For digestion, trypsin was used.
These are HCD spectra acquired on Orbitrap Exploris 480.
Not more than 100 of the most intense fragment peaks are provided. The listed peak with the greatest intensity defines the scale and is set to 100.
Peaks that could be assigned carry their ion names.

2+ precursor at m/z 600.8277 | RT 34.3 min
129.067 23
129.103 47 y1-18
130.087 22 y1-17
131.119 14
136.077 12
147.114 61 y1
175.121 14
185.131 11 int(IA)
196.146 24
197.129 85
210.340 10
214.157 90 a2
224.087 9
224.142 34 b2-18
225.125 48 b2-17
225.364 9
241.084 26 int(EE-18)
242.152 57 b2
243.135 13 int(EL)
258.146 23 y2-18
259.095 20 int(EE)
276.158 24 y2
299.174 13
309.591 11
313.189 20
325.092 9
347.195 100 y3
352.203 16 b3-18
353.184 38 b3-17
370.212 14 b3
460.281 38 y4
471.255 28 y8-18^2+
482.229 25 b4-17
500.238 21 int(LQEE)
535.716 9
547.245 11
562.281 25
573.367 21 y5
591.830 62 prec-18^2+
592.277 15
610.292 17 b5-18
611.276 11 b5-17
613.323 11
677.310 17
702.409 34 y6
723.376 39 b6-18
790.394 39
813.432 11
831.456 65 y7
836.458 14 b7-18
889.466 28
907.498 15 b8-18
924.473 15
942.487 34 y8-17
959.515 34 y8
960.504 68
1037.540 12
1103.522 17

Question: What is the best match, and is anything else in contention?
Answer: QLQEELIAEK
Estimated confidence: very strong
Other contenders: none

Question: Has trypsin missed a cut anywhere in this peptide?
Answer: Zero missed sites.

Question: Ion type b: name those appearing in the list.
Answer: b2 and b3.

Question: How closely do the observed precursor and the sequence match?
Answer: The deviation from the calculated m/z of 600.8272 is +0.9 ppm.